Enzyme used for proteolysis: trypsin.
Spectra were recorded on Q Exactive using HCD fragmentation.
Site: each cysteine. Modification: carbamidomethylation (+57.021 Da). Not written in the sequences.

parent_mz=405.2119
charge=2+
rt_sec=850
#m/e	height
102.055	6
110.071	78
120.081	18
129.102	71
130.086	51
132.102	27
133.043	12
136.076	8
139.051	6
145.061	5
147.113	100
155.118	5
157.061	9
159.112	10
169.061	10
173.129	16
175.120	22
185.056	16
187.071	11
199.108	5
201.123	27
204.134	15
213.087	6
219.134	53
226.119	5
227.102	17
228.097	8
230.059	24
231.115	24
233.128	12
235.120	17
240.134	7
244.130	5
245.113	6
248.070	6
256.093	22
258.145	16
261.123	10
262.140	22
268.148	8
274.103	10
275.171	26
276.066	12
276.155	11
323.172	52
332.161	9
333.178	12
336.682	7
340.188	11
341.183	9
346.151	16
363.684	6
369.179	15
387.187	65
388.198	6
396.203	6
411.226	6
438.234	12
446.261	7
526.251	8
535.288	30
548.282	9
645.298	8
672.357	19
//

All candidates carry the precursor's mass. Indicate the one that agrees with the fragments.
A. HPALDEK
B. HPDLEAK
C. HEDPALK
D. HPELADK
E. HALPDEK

HPELADK, listed as D. A count of matched b and y ions gives 6 for A, 5 for B, 4 for C, 9 for D and 5 for E.

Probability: 99%
Fragment annotation: 102.06 immonium E | 110.07 immonium H | 129.10 y(1)-H2O | 130.09 y(1)-NH3 | 147.11 y(1) | 235.12 b(2) | 244.13 y(2)-H2O | 245.11 y(2)-NH3 | 262.14 y(2) | 332.16 b(6) 2+ | 333.18 y(3) | 336.68 y(6) 2+ | 340.19 PEL internal | 346.15 b(3)-H2O | 396.20 parent-H2O 2+ | 411.23 PELA internal | 446.26 y(4) | 526.25 PELAD internal | 548.28 b(5) | 645.30 b(6)-H2O | 672.36 y(6)